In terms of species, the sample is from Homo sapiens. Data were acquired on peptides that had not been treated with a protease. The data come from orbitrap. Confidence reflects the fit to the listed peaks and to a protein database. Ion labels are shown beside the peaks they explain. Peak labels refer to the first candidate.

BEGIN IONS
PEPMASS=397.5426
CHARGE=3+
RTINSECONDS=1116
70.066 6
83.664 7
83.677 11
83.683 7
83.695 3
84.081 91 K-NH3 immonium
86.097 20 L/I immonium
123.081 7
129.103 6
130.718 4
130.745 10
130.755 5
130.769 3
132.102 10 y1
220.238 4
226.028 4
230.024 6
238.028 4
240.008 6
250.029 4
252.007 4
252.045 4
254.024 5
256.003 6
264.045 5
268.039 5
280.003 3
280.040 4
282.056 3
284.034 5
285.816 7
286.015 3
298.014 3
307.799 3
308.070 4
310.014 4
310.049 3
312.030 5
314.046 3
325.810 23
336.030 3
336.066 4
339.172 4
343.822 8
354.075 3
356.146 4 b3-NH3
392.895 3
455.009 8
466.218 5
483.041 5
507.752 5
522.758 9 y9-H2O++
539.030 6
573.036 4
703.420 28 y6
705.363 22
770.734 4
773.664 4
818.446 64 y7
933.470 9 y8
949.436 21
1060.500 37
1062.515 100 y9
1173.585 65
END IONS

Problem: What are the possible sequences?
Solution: KEDDRRTSAI, confident

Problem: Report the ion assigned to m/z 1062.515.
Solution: That's y9 at m/z 1062.515, in other words the last 9 residues (EDDRRTSAI), charge 1+.